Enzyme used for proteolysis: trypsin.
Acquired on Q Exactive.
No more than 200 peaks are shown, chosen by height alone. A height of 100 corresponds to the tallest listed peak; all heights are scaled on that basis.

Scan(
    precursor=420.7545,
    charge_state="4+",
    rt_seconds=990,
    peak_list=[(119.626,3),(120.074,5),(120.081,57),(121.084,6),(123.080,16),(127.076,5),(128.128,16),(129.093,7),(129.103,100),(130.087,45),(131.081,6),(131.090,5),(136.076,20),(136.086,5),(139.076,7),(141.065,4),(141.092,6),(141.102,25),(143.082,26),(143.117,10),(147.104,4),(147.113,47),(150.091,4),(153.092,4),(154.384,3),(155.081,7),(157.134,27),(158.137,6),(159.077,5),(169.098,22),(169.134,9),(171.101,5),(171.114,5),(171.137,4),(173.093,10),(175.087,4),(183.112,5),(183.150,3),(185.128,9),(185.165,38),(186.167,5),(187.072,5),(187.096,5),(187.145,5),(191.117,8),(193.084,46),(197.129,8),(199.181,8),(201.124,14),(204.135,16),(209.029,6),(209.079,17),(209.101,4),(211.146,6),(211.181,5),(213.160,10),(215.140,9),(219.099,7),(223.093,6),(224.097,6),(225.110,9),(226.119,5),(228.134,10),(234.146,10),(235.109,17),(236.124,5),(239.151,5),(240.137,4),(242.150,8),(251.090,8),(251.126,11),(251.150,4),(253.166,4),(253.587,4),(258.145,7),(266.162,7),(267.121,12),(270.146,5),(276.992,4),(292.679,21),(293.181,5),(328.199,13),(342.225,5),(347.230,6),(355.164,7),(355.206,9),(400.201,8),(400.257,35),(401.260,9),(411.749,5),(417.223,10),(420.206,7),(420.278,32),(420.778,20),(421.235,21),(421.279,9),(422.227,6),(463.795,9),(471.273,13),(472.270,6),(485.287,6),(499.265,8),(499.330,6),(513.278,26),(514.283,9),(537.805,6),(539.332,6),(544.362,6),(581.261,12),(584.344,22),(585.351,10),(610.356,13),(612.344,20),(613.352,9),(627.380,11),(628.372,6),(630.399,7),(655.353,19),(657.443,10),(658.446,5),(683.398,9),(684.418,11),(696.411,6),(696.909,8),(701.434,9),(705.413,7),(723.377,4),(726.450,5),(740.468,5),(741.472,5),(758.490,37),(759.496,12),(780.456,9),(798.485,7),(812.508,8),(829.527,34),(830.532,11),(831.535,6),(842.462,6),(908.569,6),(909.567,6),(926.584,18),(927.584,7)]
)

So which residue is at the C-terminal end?
That is lysine (K).

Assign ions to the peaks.
y1 +K 147.113
y4 +RLQ 544.362
y5 +L 657.443
y6 +T 758.490
y7 +A 829.527
y8 +P 926.584
y8^2+ 463.795
b2 +AA 143.082
b6 655.353
y1-18 129.103
y1-17 130.087
y2-17 258.145
y7-17 812.508
y8-18 908.569
int(PAT) 270.146
int(ERNV) 499.265
int(LERN) 513.278
int(PATLR) 539.332
y1-17 M+1 131.090
int(LERN) M+1 514.283
y5 M+1 658.446
y6 M+1 759.496
y7 M+1 830.532
y7 M+2 831.535
y8-18 M+1 909.567
y8 M+1 927.584

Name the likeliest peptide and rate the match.
AALERNVPATLRLQK, confident, 99%